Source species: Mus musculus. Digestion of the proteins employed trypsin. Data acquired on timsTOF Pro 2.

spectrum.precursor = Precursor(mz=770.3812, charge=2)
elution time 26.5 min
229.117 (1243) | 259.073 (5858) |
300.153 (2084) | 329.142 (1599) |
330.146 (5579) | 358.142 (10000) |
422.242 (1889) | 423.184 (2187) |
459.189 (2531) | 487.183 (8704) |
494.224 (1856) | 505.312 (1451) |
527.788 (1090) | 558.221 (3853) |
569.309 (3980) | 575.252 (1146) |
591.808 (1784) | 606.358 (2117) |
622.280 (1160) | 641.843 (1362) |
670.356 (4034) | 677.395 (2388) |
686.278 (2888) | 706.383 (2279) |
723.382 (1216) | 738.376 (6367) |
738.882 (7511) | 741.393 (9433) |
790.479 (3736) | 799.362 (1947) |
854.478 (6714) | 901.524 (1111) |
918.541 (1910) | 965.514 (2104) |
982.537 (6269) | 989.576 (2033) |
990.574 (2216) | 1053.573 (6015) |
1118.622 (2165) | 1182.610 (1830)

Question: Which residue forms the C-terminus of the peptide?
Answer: Lysine (K).

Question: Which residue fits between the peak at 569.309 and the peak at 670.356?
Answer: The spacing comes out at 101.047. That corresponds to threonine (T), residue mass 101.048.

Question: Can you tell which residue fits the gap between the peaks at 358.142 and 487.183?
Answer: It works out to 129.041, which fits glutamate (E) (residue mass 129.043).

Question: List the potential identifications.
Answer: (pyro)-QM(ox)VEAQLATFM(ox)KK - 99%

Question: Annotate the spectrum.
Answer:
int(VE): 229.117
b2: 259.073
int(VEA): 300.153
int(EAQ): 329.142
a3: 330.146
b3: 358.142
y3: 422.242
b4-CH4SO: 423.184
a4: 459.189
b4: 487.183
b5-CH4SO: 494.224
y4-CH4SO: 505.312
b5: 558.221
y4: 569.309
y10++: 591.808
y5-CH4SO: 606.358
b6-CH4SO: 622.280
y5: 670.356
y6-CH4SO: 677.395
b6: 686.278
y6-H2O: 723.382
precursor-CH4SO++: 738.376
precursor-CH4SO++ iso1: 738.882
y6: 741.393
y7-CH4SO: 790.479
b7: 799.362
y7: 854.478
y8-CH4SO: 918.541
y8-NH3: 965.514
y8: 982.537
y9-CH4SO: 989.576
y9-CH4SO iso1: 990.574
y9: 1053.573
y10-CH4SO: 1118.622
y10: 1182.610

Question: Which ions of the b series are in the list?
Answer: b2, b3, b4, b5, b6 and b7.

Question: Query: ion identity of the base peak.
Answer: The signal at m/z 358.142 corresponds to b3, namely the first 3 residues (QMV), charge 1+.